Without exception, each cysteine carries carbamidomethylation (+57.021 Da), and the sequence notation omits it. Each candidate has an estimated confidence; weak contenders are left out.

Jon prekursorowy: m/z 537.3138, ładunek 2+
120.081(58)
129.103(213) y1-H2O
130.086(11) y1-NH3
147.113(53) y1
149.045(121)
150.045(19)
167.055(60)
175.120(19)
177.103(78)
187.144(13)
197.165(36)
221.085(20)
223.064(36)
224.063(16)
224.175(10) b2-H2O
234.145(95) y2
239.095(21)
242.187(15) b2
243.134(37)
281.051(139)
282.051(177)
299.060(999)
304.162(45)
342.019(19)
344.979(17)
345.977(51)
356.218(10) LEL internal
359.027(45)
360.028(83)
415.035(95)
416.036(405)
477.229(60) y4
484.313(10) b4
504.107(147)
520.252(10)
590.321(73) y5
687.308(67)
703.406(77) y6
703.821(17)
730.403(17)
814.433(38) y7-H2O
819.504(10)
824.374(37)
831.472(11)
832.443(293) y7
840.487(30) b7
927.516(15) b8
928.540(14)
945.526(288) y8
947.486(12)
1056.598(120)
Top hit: KLELINESK
Confidence in the match: 99%
Also possible: none close
Modified residues: none | Formula: C47H84N12O16 | Intensity explained: 30% | Precursor neutral mass: 1072.613 Da

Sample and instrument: Organisms in this study: Spodoptera frugiperda and Trichoplusia ni. Experimental condition: strain: High Five; material: cells; extract: tryptic peptides, high pH reversed-phase prefractionated; method: MaxQuant Andromeda peak list, HCD FTMS. enzyme=trypsin. Charge deconvolution was applied to those fragments whose charge was readable.